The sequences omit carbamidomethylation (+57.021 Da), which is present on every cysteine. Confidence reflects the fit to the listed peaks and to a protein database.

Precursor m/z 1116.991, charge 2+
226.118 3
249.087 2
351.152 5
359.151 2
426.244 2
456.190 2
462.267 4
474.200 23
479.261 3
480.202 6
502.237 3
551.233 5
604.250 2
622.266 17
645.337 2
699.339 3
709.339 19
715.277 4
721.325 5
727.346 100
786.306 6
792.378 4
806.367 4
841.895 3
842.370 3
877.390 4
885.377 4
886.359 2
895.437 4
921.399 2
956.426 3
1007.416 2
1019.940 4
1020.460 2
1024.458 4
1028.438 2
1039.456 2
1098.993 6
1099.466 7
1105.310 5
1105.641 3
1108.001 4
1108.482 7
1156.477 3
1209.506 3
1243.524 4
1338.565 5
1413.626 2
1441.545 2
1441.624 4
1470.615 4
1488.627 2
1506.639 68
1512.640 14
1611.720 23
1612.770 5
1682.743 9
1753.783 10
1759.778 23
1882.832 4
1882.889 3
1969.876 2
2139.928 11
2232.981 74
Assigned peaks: y4 (351.152) | y5 (480.202) | y6 (551.233) | y7 (622.266) | y8 (721.325) | y9 (792.378) | y13 (1209.506) | y14 (1338.565) | y16 (1506.639) | y19 (1759.778) | b2 (249.087) | b4 (474.200) | b7 (727.346) | b9 (895.437) | b10 (1024.458) | b14 (1441.624) | b15 (1512.640) | b16 (1611.720) | b17 (1682.743) | b18 (1753.783) | b19 (1882.832) | b20 (1969.876) | y7-H2O (604.250) | y16-H2O (1488.627) | b4-H2O (456.190) | b7-H2O (709.339) | b22-H2O (2139.928) | p-H2O++ (1108.001) | p-NH3++ (1108.482) | p (2232.981) | internal-PQ (226.118) | internal-PQPGV (479.261)
Best hit: M(ox)TPQPGVPAEECGAAVAAESSTG (near certain)
Formula: C90H145N25O37S2
Intensity explained: 81%
Cleavages seen: 12 of 22
Precursor neutral mass: 2231.967 Da
Peptide ends: one end was not made by the enzyme
Residues the ladder does not order: M1-T2, P3-Q4, P5-V7, P8-A9, E11-A14, S21-G23

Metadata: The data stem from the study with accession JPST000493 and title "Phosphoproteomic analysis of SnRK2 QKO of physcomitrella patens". Conditions of this sample: organism: Physcomitrella patens. The protease used was trypsin. MS used: TripleTOF 5600.